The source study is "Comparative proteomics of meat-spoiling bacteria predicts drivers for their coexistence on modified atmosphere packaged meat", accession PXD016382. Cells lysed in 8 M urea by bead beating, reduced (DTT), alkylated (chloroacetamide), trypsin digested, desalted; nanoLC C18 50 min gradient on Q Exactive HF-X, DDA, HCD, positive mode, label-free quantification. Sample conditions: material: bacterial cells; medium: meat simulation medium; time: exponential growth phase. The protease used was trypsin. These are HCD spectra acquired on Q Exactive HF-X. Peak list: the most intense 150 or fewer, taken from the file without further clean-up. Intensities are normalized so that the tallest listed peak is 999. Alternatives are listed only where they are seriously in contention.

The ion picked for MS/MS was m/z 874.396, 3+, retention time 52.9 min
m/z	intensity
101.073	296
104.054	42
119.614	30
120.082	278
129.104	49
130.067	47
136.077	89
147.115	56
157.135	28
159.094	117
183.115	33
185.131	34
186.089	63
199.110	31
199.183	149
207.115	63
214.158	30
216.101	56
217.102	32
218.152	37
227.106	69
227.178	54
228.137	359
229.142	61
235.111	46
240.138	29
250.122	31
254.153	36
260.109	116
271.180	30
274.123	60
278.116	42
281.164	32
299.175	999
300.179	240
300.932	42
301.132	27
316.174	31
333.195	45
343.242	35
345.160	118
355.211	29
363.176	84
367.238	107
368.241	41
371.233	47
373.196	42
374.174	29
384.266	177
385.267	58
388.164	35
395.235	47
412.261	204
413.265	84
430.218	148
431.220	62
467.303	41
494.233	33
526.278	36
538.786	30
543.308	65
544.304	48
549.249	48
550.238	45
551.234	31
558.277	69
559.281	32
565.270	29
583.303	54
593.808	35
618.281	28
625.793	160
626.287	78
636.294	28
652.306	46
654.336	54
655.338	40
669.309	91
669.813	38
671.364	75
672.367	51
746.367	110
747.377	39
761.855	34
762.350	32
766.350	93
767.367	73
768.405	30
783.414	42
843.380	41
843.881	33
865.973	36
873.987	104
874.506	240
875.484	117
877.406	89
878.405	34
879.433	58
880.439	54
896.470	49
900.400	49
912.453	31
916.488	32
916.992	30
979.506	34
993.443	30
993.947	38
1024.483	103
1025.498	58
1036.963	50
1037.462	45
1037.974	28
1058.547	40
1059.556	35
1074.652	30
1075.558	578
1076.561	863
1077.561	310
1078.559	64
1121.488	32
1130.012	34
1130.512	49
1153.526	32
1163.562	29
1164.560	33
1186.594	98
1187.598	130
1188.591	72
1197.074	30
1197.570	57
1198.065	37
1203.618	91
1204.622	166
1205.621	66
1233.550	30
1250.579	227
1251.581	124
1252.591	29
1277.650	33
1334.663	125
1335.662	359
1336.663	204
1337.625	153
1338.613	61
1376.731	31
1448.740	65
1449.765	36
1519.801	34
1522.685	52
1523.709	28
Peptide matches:
- FSQWSWNYGQSPEFMYNNHAK 0.99
Calculated mass: 2620.1230 Da
Intensity explained: 26%
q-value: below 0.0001
Protein: lipoate--protein ligase (KII88_07225, A0AB35G0B3)
Position in protein: 232-252
Taxon: Leuconostoc gelidum
Fragment assignments: 101.073 -> immonium Q, 104.054 -> immonium M, 120.082 -> immonium F, 129.104 -> y1-H2O, 136.077 -> immonium Y, 147.115 -> y1, 159.094 -> immonium W, 207.115 -> a2, 218.152 -> y2, 235.111 -> b2, 345.160 -> b3-H2O, 355.211 -> y3, 363.176 -> b3, 374.174 -> int PEF, 388.164 -> int SWN, 549.249 -> b4, 551.234 -> int SWNY, 583.303 -> y5, 618.281 -> b5-H2O, 625.793 -> y10++, 636.294 -> b5, 669.309 -> y11++, 669.813 -> y11++ isotope, 746.367 -> y6, 747.377 -> y6 isotope, 761.855 -> y13++, 762.350 -> y13++ isotope, 843.380 -> y14++, 843.881 -> y14++ isotope, 877.406 -> y7, 878.405 -> y7 isotope, 900.400 -> y15++, 993.443 -> y16++, 993.947 -> y16++ isotope, 1024.483 -> y8, 1036.963 -> y17++, 1037.462 -> y17++ isotope, 1121.488 -> y18-NH3++, 1130.012 -> y18++, 1130.512 -> y18++ isotope, 1153.526 -> y9, 1233.550 -> y10-NH3, 1250.579 -> y10, 1251.581 -> y10 isotope, 1252.591 -> y10 2nd isotope, 1337.625 -> y11, 1522.685 -> y13